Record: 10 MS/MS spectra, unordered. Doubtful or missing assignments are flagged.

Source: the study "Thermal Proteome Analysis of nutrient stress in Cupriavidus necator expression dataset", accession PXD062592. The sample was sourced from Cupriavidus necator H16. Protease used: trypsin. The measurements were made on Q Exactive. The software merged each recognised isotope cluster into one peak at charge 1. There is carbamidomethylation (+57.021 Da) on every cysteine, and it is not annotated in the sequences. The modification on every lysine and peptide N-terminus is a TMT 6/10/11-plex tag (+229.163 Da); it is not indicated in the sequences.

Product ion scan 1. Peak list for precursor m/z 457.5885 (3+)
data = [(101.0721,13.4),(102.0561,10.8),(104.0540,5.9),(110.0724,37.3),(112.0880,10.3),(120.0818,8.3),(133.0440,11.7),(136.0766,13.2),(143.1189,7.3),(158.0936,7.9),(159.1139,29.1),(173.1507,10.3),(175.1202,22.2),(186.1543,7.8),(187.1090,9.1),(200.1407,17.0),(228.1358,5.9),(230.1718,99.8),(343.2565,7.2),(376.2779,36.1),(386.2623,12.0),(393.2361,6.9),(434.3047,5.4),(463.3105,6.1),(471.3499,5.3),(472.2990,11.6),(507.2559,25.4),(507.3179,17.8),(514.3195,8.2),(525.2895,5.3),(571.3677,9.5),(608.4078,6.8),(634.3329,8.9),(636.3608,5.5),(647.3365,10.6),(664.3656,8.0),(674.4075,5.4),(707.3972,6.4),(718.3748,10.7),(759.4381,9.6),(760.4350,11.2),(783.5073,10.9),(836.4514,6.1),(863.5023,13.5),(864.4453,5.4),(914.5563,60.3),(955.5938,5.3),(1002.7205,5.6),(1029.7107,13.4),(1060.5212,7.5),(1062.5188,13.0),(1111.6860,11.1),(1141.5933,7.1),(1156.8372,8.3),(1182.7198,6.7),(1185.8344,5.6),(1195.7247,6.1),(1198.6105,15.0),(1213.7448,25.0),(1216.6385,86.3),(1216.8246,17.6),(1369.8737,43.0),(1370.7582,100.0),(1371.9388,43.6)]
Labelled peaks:
376.2779	y(1) +K
507.3179	y(2) +M
636.3608	y(3) +E
707.3972	y(4) +A
863.5023	y(5) +R
393.2361	b(1) +Y
664.3656	b(3) +DR
864.4453	b(5) +AE
647.3365	b(3)-NH3
718.3748	b(4)-NH3
836.4514	a(5)
1370.7582	parent
102.0561	Imm-E
104.0540	Imm-M
112.0880	Imm-R-NH3
136.0766	Imm-Y
230.1718	intact tag
What it could be:
1) YDRAEMK: 90%

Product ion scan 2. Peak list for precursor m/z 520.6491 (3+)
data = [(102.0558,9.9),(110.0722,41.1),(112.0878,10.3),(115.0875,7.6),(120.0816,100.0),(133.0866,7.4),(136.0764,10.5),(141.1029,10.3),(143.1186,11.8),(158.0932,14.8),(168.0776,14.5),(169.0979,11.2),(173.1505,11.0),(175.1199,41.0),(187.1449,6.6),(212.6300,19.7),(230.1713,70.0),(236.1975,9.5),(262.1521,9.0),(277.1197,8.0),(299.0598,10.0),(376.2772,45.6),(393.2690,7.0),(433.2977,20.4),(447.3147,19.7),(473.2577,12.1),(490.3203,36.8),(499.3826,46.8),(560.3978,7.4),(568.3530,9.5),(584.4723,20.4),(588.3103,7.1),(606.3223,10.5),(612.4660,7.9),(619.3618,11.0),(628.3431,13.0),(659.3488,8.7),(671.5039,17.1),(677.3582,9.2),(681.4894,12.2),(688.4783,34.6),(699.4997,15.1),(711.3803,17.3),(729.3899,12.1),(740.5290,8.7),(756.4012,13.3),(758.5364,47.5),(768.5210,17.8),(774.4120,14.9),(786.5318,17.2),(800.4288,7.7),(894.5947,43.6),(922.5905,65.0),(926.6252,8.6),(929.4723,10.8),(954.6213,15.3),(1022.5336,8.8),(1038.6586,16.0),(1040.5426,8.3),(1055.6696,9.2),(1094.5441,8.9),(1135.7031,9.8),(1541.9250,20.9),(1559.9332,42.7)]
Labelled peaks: -
What it could be: no peptide assigned

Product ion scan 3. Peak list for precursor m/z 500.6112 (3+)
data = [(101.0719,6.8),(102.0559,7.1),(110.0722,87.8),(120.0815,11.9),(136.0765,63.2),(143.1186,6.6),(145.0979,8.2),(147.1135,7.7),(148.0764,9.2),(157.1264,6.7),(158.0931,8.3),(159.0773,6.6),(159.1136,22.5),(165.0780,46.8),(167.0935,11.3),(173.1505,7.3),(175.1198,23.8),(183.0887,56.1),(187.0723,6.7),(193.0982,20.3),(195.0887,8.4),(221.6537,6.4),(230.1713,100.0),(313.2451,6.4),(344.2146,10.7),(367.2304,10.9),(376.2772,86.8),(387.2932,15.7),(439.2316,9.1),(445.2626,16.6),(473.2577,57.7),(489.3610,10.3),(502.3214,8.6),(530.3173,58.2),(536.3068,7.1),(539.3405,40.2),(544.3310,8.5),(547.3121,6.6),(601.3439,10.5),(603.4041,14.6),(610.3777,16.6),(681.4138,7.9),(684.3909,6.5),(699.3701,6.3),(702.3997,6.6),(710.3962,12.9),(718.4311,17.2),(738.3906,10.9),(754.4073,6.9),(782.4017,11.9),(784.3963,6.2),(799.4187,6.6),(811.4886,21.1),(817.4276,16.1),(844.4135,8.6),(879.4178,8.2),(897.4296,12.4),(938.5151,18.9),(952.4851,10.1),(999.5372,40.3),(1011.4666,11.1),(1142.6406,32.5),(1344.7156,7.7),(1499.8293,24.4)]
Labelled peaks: -
What it could be: no confident match

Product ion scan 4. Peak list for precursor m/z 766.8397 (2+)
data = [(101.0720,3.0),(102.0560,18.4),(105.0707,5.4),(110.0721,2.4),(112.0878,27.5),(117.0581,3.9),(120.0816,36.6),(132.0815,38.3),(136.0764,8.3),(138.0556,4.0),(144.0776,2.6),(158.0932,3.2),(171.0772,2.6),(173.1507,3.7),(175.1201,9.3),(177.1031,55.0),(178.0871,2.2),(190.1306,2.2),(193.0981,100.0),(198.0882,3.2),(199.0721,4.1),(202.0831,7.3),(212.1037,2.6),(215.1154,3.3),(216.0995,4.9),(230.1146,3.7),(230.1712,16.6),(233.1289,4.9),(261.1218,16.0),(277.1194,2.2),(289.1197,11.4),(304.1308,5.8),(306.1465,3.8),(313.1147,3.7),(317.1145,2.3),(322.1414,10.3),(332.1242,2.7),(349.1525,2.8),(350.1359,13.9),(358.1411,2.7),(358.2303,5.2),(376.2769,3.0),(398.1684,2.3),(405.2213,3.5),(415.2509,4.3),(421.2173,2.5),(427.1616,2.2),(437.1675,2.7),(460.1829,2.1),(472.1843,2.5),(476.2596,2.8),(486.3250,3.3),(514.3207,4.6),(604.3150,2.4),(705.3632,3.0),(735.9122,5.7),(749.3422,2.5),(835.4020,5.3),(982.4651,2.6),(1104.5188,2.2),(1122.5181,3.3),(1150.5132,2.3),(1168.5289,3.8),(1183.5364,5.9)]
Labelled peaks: -
What it could be: no confident match

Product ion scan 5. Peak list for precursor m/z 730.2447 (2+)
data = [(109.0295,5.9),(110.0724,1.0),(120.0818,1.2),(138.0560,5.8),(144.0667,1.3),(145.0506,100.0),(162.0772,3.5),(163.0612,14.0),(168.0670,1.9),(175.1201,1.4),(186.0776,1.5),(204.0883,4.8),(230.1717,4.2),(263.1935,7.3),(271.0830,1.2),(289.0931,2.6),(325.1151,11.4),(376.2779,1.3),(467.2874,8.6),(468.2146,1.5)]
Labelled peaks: -
What it could be: none found

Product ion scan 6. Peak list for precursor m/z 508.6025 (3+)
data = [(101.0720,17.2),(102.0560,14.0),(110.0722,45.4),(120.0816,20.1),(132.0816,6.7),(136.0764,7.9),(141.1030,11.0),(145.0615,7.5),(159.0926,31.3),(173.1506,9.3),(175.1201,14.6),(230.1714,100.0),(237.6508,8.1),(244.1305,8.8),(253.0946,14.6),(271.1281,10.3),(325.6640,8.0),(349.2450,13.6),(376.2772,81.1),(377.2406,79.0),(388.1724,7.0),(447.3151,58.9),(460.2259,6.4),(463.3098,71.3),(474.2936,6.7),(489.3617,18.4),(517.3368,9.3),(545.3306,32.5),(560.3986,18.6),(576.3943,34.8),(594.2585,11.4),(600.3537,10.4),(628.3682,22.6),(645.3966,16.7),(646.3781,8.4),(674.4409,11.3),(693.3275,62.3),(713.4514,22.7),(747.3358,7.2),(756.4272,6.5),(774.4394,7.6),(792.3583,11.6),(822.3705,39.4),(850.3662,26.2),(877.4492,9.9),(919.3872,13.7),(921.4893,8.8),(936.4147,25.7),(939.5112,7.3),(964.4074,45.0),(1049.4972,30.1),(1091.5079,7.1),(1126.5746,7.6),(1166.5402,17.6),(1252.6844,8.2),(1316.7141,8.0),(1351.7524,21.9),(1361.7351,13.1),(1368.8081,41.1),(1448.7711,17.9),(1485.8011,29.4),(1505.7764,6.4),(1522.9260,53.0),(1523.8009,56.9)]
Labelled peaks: -
What it could be: no confident match

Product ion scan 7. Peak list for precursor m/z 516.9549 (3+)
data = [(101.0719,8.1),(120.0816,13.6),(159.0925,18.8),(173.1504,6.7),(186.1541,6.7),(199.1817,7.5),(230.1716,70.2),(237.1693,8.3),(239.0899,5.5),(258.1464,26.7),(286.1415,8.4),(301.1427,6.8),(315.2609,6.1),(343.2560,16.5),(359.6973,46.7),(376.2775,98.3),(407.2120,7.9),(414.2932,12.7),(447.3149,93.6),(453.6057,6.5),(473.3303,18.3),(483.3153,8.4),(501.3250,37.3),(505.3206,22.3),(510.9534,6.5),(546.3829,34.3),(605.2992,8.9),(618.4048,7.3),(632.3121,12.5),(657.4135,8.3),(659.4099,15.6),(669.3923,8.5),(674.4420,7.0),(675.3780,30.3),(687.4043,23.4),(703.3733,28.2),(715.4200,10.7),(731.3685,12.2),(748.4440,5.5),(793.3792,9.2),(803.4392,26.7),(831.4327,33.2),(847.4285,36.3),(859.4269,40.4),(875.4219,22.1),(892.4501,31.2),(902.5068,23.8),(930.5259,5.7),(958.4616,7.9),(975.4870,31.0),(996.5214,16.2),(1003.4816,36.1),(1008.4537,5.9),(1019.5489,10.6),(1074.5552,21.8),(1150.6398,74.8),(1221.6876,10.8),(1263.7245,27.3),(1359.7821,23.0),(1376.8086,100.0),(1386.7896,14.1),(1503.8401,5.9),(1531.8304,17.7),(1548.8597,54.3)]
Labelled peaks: -
What it could be: not identified

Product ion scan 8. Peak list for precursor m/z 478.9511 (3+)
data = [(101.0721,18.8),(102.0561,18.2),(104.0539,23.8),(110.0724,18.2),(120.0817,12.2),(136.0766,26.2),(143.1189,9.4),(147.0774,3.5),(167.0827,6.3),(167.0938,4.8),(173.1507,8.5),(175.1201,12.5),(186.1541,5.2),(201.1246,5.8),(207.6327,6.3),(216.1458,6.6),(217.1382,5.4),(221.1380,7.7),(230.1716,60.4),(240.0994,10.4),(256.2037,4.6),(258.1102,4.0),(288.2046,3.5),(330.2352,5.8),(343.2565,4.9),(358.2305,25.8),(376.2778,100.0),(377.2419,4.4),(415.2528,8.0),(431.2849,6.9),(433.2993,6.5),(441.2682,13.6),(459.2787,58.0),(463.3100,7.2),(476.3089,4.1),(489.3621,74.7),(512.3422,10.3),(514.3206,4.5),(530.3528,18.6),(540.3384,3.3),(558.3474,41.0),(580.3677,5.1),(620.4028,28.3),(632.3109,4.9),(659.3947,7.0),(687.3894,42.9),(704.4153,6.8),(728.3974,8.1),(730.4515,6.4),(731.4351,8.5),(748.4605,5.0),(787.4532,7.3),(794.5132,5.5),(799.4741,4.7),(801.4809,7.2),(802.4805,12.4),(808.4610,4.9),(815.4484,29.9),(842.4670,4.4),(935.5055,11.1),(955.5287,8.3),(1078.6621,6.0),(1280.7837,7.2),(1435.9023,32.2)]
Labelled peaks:
376.2778	y(1) +K
489.3621	y(2) +L
620.4028	y(3) +M
748.4605	y(4) +Q
358.2305	b(1) +Q
459.2787	b(2) +T
558.3474	b(3) +V
687.3894	b(4) +E
815.4484	b(5) +Q
730.4515	y(4)-H2O
731.4351	y(4)-NH3
441.2682	b(2)-H2O
540.3384	b(3)-H2O
330.2352	a(1)
431.2849	a(2)
530.3528	a(3)
659.3947	a(4)
787.4532	a(5)
201.1246	TV internal
240.0994	EQ-H2O internal
258.1102	EQ internal
101.0721	Imm-Q
102.0561	Imm-E
104.0539	Imm-M
230.1716	intact tag
What it could be:
1) QTVEQMLK: 99%

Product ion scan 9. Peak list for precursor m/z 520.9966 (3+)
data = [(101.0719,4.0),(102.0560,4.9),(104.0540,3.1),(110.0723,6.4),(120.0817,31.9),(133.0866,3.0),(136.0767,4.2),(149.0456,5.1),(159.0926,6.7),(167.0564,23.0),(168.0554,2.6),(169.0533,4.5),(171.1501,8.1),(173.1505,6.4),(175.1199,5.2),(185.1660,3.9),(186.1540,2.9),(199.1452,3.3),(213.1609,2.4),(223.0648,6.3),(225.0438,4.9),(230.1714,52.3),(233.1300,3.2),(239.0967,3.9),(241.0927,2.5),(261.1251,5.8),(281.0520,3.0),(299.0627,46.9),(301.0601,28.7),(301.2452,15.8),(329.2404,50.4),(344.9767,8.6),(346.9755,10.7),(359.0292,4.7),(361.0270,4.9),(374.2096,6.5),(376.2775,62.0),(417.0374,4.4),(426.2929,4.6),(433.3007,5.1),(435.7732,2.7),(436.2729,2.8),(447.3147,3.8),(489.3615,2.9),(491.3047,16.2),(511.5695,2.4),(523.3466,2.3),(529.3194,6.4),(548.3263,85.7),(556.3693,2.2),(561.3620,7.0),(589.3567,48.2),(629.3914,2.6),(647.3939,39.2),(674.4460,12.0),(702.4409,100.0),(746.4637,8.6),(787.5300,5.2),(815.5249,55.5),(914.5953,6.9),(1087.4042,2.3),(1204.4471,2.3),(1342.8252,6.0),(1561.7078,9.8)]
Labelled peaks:
376.2775	y(1) +K
491.3047	y(2) +D
548.3263	y(3) +G
647.3939	y(4) +V
746.4637	y(5) +V
329.2404	b(1) +V
426.2929	b(2) +P
589.3567	b(3) +Y
702.4409	b(4) +L
815.5249	b(5) +L
914.5953	b(6) +V
301.2452	a(1)
561.3620	a(3)
674.4460	a(4)
787.5300	a(5)
171.1501	VV-CO internal
185.1660	LV-CO internal
199.1452	VV internal
213.1609	LV internal
233.1300	PY-CO internal
261.1251	PY internal
374.2096	PYL internal
136.0767	Imm-Y
230.1714	intact tag
What it could be:
1) VPYLLVVGDK: 99%

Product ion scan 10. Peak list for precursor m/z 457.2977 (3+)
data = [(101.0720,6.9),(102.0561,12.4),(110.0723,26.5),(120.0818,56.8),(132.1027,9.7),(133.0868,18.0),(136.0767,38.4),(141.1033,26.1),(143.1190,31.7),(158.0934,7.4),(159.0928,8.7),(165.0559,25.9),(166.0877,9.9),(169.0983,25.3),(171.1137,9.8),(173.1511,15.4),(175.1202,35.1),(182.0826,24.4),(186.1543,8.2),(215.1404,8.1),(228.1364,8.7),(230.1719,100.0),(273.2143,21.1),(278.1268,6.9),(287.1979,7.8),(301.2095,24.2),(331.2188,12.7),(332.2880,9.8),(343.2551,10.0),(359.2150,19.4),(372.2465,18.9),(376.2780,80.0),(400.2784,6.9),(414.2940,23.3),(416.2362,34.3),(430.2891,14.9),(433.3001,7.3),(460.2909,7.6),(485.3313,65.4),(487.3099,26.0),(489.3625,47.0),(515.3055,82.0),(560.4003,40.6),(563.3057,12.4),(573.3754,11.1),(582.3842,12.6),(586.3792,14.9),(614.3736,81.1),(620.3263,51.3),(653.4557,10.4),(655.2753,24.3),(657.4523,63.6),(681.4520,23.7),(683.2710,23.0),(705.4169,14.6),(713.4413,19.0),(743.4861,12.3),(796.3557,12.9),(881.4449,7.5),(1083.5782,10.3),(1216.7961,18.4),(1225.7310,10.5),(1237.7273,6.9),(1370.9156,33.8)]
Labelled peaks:
376.2780	y(1) +K
489.3625	y(2) +L
560.4003	y(3) +A
657.4523	y(4) +P
359.2150	b(1) +E
416.2362	b(2) +G
515.3055	b(3) +V
614.3736	b(4) +V
713.4413	b(5) +V
331.2188	a(1)
487.3099	a(3)
586.3792	a(4)
102.0561	Imm-E
230.1719	intact tag
What it could be:
1) EGVVVPALK: 99%